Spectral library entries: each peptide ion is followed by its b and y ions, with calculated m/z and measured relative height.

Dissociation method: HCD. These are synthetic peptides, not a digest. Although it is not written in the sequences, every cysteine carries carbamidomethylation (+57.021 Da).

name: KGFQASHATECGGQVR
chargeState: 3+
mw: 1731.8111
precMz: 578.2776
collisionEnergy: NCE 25
x: [175.119,186.124,274.187,333.192,338.663,378.693,414.212,453.709,459.267,464.735,489.227,516.289,529.257,557.757,601.273,609.272,619.320,636.791,637.783,666.294,676.320,700.820,730.323,756.379,774.355,779.857,802.865,805.362,827.416,906.410,977.447,1057.506]
I: [8,2,3,2,8,51,66,11,7,46,11,37,48,9,13,35,8,9,10,2,62,8,10,20,17,7,100,45,11,59,17,2]
annotation: ["y1","b2","y2","b3","y6^2","b7^2","b8^2","y8^2","y4","b9^2","y9^2","y5","b10^2","y10^2","y11^2","b11^2","b6","y12^2","b12^2","b13^2","y6","y13^2","b14^2","b7","y14^2","b15^2","y15^2","y7","b8","y8","y9","b10"]

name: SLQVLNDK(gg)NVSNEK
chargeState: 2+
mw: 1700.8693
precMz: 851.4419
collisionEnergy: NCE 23
x: [147.113,201.123,276.155,329.182,390.198,428.250,477.230,541.334,576.299,581.278,637.820,655.377,687.355,690.342,751.384,770.404,778.389,807.926,932.480,1012.542,1047.506,1126.585,1161.549,1225.654,1274.634,1312.686,1373.702,1555.771]
I: [9,7,10,58,16,63,45,28,15,5,6,8,21,22,54,14,4,6,22,10,28,7,100,27,76,8,30,6]
annotation: ["y1","b2","y2","b3","y3","b4","y4","b5","y5","y9^2","y10^2","b6","y11^2","y6","y12^2","b7","b13^2","y13^2","y7","b8","y8","b9","y9","b10","y10","b11","y11","b13"]

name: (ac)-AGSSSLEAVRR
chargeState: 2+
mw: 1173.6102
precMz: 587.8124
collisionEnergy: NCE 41
x: [171.076,175.119,258.108,315.688,331.220,345.140,372.230,415.746,430.288,432.173,459.262,501.326,502.778,531.289,545.257,630.368,745.336,830.484,917.516,1000.506,1004.548,1061.570]
I: [47,100,46,6,5,6,9,14,4,5,11,17,11,20,3,13,2,10,8,8,2,2]
annotation: ["b2","y1","b3","y5^2","y2","b4","y6^2","y7^2","y3","b5","y8^2","y4","y9^2","y10^2","b6","y5","b8","y7","y8","b10","y9","y10"]

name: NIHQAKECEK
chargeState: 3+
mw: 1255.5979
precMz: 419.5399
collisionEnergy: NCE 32
x: [147.113,228.134,276.155,347.165,365.193,382.684,411.217,436.186,446.713,493.252,515.243,564.289,565.229,571.785,692.384,693.324,764.361,892.419]
I: [45,5,12,14,8,6,2,41,9,6,100,4,41,4,2,18,47,24]
annotation: ["y1","b2","y2","y5^2","b3","y6^2","b7^2","y3","y7^2","b4","y8^2","b5","y4","y9^2","b6","y5","y6","y7"]